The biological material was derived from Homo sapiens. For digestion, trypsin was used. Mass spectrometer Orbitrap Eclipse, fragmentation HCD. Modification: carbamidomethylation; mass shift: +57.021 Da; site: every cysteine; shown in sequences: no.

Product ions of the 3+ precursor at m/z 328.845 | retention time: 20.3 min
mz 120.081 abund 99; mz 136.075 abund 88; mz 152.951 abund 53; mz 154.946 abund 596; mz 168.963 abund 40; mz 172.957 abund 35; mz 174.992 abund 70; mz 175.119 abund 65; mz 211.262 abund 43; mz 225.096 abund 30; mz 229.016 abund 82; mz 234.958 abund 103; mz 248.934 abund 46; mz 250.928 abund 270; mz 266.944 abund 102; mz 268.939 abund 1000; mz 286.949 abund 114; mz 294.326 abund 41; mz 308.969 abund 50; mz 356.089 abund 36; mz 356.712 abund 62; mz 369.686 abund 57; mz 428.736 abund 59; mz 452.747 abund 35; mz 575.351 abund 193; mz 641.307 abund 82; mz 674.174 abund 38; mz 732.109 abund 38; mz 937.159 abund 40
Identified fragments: 175.119 -> y1 +R, 575.351 -> y5, 356.712 -> y6 2+ +H, 428.736 -> y8 2+ +GS
Putative IDs:
* GAGSHSLTVR, 90%
PTMs: none
Chemical formula: C40H69N15O14
Calculated mass: 983.5148 Da
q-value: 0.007
Species: Homo sapiens